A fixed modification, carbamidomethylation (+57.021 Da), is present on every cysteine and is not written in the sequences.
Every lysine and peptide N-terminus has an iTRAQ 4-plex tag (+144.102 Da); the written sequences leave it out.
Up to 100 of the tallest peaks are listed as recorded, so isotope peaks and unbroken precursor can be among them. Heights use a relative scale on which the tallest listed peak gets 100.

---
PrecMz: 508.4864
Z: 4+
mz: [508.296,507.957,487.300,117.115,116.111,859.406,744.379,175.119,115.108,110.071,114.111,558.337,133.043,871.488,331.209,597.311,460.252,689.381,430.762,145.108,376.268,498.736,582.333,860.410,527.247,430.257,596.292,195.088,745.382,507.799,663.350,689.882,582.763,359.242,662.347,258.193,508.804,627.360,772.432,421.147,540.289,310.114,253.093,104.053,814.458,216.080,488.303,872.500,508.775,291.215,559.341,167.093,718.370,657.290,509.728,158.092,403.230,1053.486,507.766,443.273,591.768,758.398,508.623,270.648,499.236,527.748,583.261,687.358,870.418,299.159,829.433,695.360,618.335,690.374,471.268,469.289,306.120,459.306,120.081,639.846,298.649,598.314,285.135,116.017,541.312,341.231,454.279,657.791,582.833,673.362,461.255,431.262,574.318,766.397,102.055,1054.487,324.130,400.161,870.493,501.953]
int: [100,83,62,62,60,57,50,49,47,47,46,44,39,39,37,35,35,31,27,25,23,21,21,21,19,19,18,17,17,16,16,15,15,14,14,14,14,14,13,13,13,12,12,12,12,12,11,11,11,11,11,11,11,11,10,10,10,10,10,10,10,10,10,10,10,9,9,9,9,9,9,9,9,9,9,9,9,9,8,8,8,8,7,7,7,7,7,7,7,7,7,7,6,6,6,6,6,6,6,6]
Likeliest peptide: ITQACMEGHDFHEGVR (very strong)
Chemical formula: C82[13C]3H131N26[15N]O27S2
Precursor mass error: -2.7 ppm
Cleavages seen: 14 of 15
Protein: 3-hydroxyisobutyryl-CoA hydrolase, mitochondrial (Hibch, Q8QZS1)
Position in protein: 331-346
Measured neutral mass: 2029.916 Da
Identified fragments: [(487.30, "b3"), (117.12, "reporter ion"), (116.11, "reporter ion"), (859.41, "y7"), (744.38, "y6"), (175.12, "y1"), (115.11, "reporter ion"), (110.07, "imm(H)"), (114.11, "reporter ion"), (558.34, "b4"), (133.04, "imm(C(cam))"), (331.21, "y3"), (597.31, "y5"), (460.25, "y4"), (145.11, "whole tag"), (498.74, "y8²⁺"), (860.41, "y7 isotope"), (527.25, "y9²⁺"), (195.09, "internal GH"), (745.38, "y6 isotope"), (582.76, "y10-H2O²⁺"), (359.24, "b2"), (258.19, "b1"), (310.11, "internal GHD"), (253.09, "internal HD"), (104.05, "imm(M)"), (488.30, "b3 isotope"), (559.34, "b4 isotope"), (167.09, "internal GH-CO"), (718.37, "b5"), (657.29, "y11²⁺"), (158.09, "y1-NH3"), (1053.49, "y9"), (591.77, "y10²⁺"), (499.24, "y8²⁺ isotope"), (527.75, "y9²⁺ isotope"), (583.26, "y10-H2O²⁺ isotope"), (299.16, "y5²⁺"), (690.37, "a5"), (469.29, "b3-H2O"), (306.12, "internal EGH-H2O"), (459.31, "a3"), (120.08, "imm(F)"), (598.31, "y5 isotope"), (285.14, "internal FH"), (541.31, "b4-NH3"), (341.23, "b2-H2O"), (657.79, "y11²⁺ isotope"), (461.26, "y4 isotope"), (102.06, "imm(E)"), (1054.49, "y9 isotope"), (324.13, "internal EGH"), (400.16, "internal HDF")]

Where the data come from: Taxonomy: Mus musculus. Conditions of this sample: material: sperm; itraq mix: Cmtm4 knockout and wild type. The proteins were cleaved with trypsin. The mass spectrometer used for acquisition was Q Exactive.